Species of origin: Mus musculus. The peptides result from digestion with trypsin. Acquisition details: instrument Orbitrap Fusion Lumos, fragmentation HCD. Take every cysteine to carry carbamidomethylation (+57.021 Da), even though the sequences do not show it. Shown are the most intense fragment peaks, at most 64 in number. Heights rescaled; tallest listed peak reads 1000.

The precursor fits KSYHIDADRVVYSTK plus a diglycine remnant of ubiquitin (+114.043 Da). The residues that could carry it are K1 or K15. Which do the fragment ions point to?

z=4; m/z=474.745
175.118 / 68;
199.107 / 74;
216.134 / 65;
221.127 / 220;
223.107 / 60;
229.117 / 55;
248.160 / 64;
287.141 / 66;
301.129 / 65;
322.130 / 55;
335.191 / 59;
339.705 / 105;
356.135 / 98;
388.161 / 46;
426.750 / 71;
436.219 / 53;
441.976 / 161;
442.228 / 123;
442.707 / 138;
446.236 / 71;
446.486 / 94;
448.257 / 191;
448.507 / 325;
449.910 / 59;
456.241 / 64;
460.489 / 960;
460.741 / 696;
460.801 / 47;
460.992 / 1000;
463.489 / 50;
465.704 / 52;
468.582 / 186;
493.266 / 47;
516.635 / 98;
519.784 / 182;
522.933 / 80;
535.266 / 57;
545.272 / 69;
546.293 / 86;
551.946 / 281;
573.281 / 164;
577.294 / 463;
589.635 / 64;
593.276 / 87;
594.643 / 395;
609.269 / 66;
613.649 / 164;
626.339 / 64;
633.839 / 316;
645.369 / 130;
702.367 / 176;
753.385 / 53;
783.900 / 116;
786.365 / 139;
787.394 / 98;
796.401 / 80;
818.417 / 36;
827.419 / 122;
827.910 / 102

y12 3+ at 468.582, y14 3+ at 551.946 and y10 2+ at 577.294 can be matched with the modification on K1, but not with it on K15. Answer: K1 (K(+114.04)SYHIDADRVVYSTK).

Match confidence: 0.99
Peak labels:
248.16: y2
335.19: y3
426.75: y7 2+
519.78: y9 2+
577.29: y10 2+
633.84: y11 2+
702.37: y12 2+
468.58: y12 3+
783.90: y13 2+
522.93: y13 3+
827.42: y14 2+
551.95: y14 3+
818.42: y14-H2O 2+
388.16: int(SYH)